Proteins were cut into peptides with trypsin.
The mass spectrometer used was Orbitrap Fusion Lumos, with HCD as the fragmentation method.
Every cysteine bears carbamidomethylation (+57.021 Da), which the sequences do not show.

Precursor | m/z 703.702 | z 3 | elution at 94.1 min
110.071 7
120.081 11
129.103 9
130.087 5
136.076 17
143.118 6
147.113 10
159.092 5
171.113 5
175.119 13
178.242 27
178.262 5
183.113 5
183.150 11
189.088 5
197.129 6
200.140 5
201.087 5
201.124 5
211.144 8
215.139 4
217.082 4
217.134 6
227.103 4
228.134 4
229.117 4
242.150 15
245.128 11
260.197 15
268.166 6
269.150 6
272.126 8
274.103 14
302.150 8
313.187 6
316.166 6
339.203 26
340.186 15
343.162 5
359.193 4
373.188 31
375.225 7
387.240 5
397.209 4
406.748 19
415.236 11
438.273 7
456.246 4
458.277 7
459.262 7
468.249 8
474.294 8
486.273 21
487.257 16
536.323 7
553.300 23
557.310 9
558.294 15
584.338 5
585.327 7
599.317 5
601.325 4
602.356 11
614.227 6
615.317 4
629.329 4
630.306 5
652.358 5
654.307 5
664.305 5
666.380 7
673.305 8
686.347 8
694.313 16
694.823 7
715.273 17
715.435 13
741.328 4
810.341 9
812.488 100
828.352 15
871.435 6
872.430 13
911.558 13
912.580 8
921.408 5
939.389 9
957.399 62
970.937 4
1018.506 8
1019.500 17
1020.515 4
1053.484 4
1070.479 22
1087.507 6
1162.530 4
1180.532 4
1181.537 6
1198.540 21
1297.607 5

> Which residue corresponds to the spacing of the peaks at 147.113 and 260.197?
For a gap of 113.084, the match is leucine or isoleucine (L/I), with residue mass 113.084.

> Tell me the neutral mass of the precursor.
M = (m/z − 1.00728) × 3 = 2108.084 Da.

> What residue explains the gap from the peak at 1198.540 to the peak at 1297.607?
The gap amounts to 99.067; the matching residue is valine (V) at residue mass 99.068.

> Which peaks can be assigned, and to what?
147.113	y1
260.197	y2
375.225	y3
474.294	y4
602.356	y5
715.435	y6
812.488	y7
406.748	y7++
911.558	y8
217.082	b2
614.227	b5
715.273	b6
828.352	b7
957.399	b8
1070.479	b9
1198.540	b10
1297.607	b11
129.103	y1-H2O
130.087	y1-NH3
584.338	y5-H2O
585.327	y5-NH3
810.341	b7-H2O
939.389	b8-H2O
1180.532	b10-H2O
189.088	a2
339.203	internal PLQ
343.162	internal QVD
438.273	internal LQVP
456.246	internal LQVD
553.300	internal PLQVD
666.380	internal PLQVDL
110.071	Imm-H
1181.537	b10-H2O M+1

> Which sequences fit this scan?
DTMEHTLELQVPLQVDLK, near certain